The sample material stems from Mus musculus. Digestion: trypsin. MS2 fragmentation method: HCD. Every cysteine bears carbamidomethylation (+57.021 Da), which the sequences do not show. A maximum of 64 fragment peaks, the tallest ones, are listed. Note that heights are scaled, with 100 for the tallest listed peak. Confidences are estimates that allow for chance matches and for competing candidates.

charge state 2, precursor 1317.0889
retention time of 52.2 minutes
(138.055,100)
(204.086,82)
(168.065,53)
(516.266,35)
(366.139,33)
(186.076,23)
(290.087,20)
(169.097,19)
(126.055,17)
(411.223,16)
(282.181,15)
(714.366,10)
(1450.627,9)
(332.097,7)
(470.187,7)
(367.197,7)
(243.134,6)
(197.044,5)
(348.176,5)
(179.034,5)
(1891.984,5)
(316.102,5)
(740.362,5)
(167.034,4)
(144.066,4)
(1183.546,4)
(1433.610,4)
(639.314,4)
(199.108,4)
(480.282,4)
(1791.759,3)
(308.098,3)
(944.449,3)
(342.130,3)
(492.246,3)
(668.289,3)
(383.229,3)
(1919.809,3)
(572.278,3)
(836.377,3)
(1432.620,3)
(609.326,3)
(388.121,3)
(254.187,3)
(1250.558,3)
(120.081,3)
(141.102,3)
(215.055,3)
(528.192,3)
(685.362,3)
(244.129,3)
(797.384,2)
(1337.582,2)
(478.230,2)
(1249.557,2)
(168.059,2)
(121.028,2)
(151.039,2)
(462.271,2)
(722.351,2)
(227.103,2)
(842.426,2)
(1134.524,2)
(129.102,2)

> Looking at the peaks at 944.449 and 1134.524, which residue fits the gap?
The spacing of 190.075 matches tryptophan (W) with oxidation to kynurenine, whose residue mass is 190.074.

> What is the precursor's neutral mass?
Neutral mass: 2632.163 Da; formula: (m/z − 1.00728) × 2.

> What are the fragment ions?
120.081 [imm F], 348.176 [y3], 492.246 [b4], 516.266 [y5], 639.314 [b5], 714.366 [y7], 722.351 [b6-H2O], 740.362 [b6], 797.384 [b7], 842.426 [y8], 944.449 [b8], 1134.524 [b9], 1183.546 [y11], 1249.557 [b10], 1250.558 [b10 iso1], 1432.620 [b12-H2O], 1433.610 [b12-NH3], 1450.627 [b12], 1791.759 [b15], 1919.809 [b16]

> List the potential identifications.
- FTDKFTGFW[Trp->Kynurenin]DSNPEDQPTPAIES | high, 90%

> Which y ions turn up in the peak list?
y3, y5, y7, y8 and y11.

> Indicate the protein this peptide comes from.
Apolipoprotein C-III (Apoc3, P33622), residues 77 to 99.